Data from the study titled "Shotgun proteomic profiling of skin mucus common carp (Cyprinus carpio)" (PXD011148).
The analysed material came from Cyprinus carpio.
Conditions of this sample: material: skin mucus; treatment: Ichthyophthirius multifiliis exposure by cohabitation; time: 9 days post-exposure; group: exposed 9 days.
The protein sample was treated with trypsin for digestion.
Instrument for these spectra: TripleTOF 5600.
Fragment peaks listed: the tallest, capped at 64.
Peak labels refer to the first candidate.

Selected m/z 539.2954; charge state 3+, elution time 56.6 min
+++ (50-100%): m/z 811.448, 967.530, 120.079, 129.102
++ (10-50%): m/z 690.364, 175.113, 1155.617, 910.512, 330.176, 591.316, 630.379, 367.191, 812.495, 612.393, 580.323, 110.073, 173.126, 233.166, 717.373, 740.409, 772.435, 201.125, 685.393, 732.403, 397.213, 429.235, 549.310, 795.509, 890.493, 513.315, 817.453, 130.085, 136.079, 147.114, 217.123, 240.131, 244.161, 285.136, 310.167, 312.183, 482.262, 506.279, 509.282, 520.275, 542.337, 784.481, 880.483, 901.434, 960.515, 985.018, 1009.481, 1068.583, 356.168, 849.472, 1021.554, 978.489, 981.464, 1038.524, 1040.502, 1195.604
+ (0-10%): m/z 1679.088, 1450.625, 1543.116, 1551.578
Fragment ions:
312.18	y2
740.41	y6
811.45	y7
910.51	y8
967.53	y9
1068.58	y10
1155.62	y11
506.28	y14+++
201.13	b2
397.21	y7-H2O++
330.18	b3-H2O
173.13	a2
429.24	internal-ESLV
110.07	immonium H
120.08	immonium F
Putative IDs:
1) VTFISTGVAESLVHR: 50%
2) VTFLSTGVAESLVHR: 50%
Measured neutral mass: 1614.864 Da